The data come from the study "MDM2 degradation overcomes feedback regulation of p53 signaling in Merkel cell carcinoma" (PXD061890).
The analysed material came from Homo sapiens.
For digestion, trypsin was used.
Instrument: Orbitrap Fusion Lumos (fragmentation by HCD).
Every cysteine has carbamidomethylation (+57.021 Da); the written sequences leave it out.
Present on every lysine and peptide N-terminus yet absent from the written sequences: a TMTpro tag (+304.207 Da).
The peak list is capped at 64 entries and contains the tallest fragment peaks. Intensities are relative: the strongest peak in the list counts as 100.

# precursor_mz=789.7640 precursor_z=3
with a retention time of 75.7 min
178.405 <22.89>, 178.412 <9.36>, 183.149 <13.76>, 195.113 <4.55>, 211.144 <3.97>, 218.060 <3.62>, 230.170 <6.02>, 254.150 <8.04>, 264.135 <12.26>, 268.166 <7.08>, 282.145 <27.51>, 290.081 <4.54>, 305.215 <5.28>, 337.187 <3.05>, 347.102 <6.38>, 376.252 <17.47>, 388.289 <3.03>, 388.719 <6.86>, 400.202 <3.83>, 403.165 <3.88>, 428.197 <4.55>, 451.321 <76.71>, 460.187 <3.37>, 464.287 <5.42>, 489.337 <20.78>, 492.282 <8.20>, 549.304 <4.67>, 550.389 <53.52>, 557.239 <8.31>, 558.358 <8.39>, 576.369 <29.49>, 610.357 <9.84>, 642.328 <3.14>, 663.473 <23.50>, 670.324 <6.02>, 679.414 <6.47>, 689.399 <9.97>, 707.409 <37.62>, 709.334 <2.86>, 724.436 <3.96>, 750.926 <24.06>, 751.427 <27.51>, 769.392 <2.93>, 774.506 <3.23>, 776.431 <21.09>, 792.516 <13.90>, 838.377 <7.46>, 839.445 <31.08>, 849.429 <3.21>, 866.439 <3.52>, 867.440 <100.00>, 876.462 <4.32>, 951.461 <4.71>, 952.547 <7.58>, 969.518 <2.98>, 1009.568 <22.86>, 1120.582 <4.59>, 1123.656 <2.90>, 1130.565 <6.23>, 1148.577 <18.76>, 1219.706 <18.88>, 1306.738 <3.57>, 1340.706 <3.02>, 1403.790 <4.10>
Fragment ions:
ion	m/z
y1 +K	451.321
y2 +V	550.389
y3 +L	663.473
y4 +E	792.516
y5 +C	952.547
y6 +G	1009.568
y8 +PL	1219.706
y8(2+)	610.357
y9 +S	1306.738
y10 +P	1403.790
y11(2+) +P	750.926
b1 +A	376.252
b2 +L	489.337
b3 +S	576.369
b4 +M	707.409
b5 +C	867.440
b8 +PPS	1148.577
y4-H2O	774.506
b3-H2O	558.358
b4-H2O	689.399
b5-H2O	849.429
b8-H2O	1130.565
b10-H2O	1340.706
a4	679.414
a5	839.445
a8	1120.582
internal PL-CO	183.149
internal PP	195.113
internal PL	211.144
internal GC	218.060
internal PPS-H2O	264.135
internal PLG	268.166
internal PPS	282.145
internal CE	290.081
internal GCE	347.102
internal CEL	403.165
internal PLGC	428.197
internal LGCE	460.187
internal PPSPL	492.282
internal PPSPLG	549.304
internal PLGCE	557.239
internal PLGCEL	670.324
tag ion	305.215
y11(2+) isotope	751.427
Candidate: ALSMCPPSPLGCELVK
Confidence in the match: secure, 99%
Mods: only the fixed ones; Chemical formula: C91[13C]14H177N21[15N]4O29S3; Theoretical neutral mass: 2366.2657 Da; Precursor mass error: +1.9 ppm; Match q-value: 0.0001; Protein: Insulin-like growth factor-binding protein 5 (IGFBP5, P24593); Protein's organism: Homo sapiens; Stretches of unproven order: P9-L10